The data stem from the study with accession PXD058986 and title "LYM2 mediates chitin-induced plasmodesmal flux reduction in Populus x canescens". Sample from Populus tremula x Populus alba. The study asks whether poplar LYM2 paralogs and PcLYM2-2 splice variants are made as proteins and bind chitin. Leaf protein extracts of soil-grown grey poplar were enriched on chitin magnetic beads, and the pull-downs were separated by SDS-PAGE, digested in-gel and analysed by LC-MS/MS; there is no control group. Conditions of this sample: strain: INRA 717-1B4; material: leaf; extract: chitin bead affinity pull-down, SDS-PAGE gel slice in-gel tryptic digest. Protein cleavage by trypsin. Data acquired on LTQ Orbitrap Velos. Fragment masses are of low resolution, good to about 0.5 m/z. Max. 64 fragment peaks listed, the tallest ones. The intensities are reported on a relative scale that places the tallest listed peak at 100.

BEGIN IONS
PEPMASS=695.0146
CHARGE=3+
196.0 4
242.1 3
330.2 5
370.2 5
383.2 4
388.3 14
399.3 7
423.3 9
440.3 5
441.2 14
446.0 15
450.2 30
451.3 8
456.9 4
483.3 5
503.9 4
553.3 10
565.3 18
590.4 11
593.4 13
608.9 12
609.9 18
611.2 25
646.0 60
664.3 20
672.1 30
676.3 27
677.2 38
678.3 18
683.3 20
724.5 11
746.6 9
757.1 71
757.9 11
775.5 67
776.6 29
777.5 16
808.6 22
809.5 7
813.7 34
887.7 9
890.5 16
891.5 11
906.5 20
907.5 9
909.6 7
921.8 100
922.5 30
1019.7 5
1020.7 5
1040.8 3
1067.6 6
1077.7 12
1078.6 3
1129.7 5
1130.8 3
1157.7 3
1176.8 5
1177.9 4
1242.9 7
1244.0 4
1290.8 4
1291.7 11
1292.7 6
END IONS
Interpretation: QISELGIYPAVDPLDSTSR plus a sodium ion in place of a proton (+21.982 Da), site not determined
How sure: 90%
Alternatives: none
Neutral mass: 2082.022 Da
Assigned peaks:
  242.1 b2+
  388.3 y7++
  440.3 b4-H2O+
  441.2 b4-NH3+
  450.2 y4+
  451.3 y4+ M+1
  456.9 y8++
  553.3 b5-H2O+
  565.3 y5+
  590.4 y11++
  646.0 b12-H2O++
  672.1 y12++
  724.5 b7-NH3+
  757.1 y14++
  775.5 y7+
  776.6 y7+ M+1
  808.6 b15-H2O++
  813.7 y15++
  921.8 y17++